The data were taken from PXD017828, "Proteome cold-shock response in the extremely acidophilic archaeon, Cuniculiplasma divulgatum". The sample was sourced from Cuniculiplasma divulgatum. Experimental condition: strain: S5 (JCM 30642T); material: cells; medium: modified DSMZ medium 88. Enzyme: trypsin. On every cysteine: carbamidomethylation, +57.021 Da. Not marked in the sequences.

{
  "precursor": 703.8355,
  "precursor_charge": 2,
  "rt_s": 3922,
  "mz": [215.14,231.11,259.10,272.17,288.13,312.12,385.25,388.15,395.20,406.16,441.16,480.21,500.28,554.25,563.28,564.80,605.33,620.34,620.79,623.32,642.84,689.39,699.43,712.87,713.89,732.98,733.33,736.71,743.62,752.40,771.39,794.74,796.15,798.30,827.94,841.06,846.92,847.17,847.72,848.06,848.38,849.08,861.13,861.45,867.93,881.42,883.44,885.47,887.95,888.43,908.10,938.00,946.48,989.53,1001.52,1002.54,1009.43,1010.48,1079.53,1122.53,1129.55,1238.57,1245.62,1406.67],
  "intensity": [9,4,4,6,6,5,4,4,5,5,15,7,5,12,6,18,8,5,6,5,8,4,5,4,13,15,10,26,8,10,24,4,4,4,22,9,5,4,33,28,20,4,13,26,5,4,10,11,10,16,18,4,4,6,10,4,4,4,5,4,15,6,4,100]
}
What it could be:
  EFELCDIDLPR | 0.90
Molecular formula: C61H95N15O21S; Theoretical neutral mass: 1405.6548 Da; Backbone bonds with an ion: 5 of 10; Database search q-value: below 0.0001; Precursor neutral mass: 1405.656 Da; Residues whose order the peaks leave open: E1-E3, C5-I7, P10-R11
Matched peaks: 272.17 y2 +PR, 385.25 y3 +L, 500.28 y4 +D, 888.43 y7 +CDI, 1001.52 y8 +L, 406.16 b3 +EFE, 388.15 b3-H2O